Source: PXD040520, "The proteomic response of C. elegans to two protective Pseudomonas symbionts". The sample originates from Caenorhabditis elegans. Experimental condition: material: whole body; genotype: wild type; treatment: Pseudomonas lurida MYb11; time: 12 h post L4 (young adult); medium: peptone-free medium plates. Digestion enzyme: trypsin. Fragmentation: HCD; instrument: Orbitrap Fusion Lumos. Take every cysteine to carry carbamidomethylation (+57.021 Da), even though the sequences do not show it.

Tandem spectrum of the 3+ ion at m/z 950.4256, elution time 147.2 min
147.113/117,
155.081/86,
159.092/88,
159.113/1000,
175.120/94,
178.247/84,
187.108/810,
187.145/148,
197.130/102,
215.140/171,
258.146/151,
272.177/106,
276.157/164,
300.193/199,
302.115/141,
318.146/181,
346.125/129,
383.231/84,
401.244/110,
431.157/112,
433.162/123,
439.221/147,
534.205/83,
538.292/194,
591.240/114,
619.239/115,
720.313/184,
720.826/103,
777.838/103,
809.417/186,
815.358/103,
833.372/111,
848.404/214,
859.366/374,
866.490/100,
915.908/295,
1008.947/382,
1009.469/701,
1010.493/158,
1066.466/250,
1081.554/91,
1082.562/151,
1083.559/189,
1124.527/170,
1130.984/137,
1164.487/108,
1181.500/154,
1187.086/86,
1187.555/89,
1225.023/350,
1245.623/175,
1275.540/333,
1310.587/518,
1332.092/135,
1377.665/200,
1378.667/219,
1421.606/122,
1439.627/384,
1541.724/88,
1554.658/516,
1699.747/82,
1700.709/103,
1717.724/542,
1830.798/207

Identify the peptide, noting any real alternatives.
- SVLTSTEDWLYDEGEDAERDVYEK, probability 0.99

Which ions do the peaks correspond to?
159.11	a2
187.11	b2
1717.72	y14
1310.59	y11
1554.66	y13
1439.63	y12
1008.95	y16^2
859.37	y14^2
1225.02	y20^2
1275.54	y21^2
915.91	y15^2
1066.47	y17^2
1830.80	y15
300.19	b3
538.29	y4
809.42	y6
215.14	int. LT
1124.53	y9
276.16	y2
1181.50	y19^2
258.15	y2-H2O
187.15	int. LT-CO
439.22	y3
302.12	int. DW
1130.98	y18^2
1332.09	y22^2
346.13	int. TED
147.11	y1
431.16	int. EDW
401.24	b4
777.84	y13^2
1700.71	y14-NH3
197.13	int. LT-H2O
159.09	W immonium
383.23	b4-H2O

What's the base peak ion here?
That peak, m/z 159.113, is a2: the first 2 residues (SV), charge 1+, minus CO.

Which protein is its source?
Heat shock protein 110 (hsp-110, Q05036), residues 609 to 632.

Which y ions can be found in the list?
y1, y2, y3, y4, y6, y9, y11, y12, y13, y14, y15, y16, y17, y18, y19, y20, y21 and y22.

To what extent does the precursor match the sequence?
With a calculated m/z of 950.4260, the error comes to -0.5 ppm.